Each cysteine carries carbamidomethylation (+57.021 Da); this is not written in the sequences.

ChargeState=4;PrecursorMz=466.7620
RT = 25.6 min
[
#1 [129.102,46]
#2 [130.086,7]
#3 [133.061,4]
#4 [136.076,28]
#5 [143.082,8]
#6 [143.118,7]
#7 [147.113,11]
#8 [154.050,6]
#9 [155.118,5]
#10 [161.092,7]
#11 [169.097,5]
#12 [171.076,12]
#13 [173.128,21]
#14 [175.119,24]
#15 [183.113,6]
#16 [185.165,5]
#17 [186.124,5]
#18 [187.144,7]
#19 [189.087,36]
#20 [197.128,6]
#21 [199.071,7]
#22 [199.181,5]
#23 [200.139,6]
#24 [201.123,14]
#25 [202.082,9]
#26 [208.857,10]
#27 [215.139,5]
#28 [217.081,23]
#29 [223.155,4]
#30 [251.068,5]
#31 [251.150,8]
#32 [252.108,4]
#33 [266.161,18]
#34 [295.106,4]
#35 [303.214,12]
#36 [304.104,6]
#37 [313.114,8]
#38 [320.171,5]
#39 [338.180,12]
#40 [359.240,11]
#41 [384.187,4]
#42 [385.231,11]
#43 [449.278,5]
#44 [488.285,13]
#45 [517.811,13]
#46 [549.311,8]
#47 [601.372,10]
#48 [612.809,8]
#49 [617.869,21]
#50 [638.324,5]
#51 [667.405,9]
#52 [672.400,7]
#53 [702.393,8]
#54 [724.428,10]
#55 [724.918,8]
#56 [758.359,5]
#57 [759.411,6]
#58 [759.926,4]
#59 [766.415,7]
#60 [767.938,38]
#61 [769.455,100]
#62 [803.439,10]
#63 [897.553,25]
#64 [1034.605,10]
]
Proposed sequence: LSESNVSLHKPALEALR
How sure: 99%
Modified residues: none; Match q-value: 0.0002; Order not fixed by the main ion series: L1-S2, S7-L8, A15-L16
Matched peaks:
169.097: int. PA
173.128: a2
175.119: y1
183.113: b2-H2O
189.087: int. SE-CO
199.071: int. SE-H2O
201.123: b2
202.082: int. SN
217.081: int. SE
223.155: int. LH-CO
251.150: int. LH
266.161: int. HK
320.171: int. SLH-H2O
338.180: int. SLH
359.240: y3
385.231: y7(2+)
449.278: y8(2+)
488.285: y4
517.811: y9(2+)
601.372: y5
617.869: y11(2+)
667.405: y12(2+)
672.400: y6
724.428: y13(2+)
759.411: y14-NH3(2+)
767.938: y14(2+)
769.455: y7
897.553: y8
1034.605: y9

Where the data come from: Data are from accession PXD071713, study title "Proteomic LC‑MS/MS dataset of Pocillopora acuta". The sample is from Pocillopora acuta. The sample: material: whole larvae (pool of 10); time: stage 4 settler. Digested with trypsin. These are HCD spectra acquired on Q Exactive HF.